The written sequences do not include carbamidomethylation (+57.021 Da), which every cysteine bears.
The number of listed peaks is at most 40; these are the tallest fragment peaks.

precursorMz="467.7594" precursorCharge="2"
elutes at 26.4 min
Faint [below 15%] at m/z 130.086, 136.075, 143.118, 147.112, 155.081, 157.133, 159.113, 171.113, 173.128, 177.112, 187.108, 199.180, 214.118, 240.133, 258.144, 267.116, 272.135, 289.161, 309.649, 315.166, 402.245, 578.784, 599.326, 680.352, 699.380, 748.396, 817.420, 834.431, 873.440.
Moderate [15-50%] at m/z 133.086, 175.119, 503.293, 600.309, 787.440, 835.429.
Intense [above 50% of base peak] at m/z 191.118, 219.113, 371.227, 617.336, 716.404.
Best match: FAVNTINR
Probability correct: 0.99
Could also be: none in contention
Modified residues: none; Molecular formula: C41H67N13O12; Calculated mass: 933.5032 Da; Matched intensity: 66%; Cleavages seen: 7 of 7; Organism: Mus musculus; Precursor neutral mass: 933.504 Da; Residues whose order the peaks leave open: none
Matched peaks:
- internal AV-CO, 143.118
- internal AV, 171.113
- y1+, 175.119
- a2+, 191.118
- internal VN, 214.118
- b2+, 219.113
- y2-NH3+, 272.135
- y2+, 289.161
- internal VNT, 315.166
- y3+, 402.245
- y4+, 503.293
- y5-H2O+, 599.326
- y5-NH3+, 600.309
- y5+, 617.336
- y6-NH3+, 699.380
- y6+, 716.404
- y7+, 787.440

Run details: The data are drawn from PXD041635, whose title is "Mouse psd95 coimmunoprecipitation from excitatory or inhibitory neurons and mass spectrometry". Sample from Mus musculus. The sample: genotype: PSD95-GFP knock-in, Cre in CaMKII excitatory neurons; neuron type: excitatory; extract: GFP nanobody pull-down of PSD95 complexes. Proteolysis: trypsin. Data were collected with HCD fragmentation on LTQ.